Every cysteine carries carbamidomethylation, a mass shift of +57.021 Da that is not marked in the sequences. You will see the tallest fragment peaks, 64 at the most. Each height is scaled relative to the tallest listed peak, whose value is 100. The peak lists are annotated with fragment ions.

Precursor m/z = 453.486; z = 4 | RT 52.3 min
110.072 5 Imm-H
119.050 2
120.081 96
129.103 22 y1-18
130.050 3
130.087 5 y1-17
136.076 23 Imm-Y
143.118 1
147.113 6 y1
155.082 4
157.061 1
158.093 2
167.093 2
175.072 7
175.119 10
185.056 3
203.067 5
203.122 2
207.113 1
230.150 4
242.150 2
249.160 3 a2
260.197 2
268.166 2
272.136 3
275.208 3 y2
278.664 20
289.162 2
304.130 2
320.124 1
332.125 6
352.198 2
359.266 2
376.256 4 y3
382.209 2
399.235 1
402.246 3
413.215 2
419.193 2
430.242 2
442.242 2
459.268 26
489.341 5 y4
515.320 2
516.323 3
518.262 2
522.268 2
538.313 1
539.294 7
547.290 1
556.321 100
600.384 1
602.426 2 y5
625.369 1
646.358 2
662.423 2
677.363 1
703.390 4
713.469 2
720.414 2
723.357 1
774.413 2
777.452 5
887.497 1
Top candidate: LYNVHGDCSYILTKK
Match confidence: good
PTMs: only the fixed ones | Calculated mass: 1809.9084 Da | Protein match: Mucin-2 (Muc5b, E9Q5I3) | Protein positions: 444-458 | Taxon: Mus musculus | Order not shown by the fragments: L1-Y10

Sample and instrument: Sample species: Mus musculus. AT2 cells isolated, proteins extracted by MPLEx, reduced, alkylated, trypsin digested, C18 desalted; nanoLC (70 cm C18) on Q Exactive HF-X, data-dependent HCD, label-free. The sample: strain: C57BL/6J; material: isolated lung alveolar type 2 cells; genotype: wild type (WT/CreERT). The digest was prepared with trypsin. The data were collected using HCD fragmentation.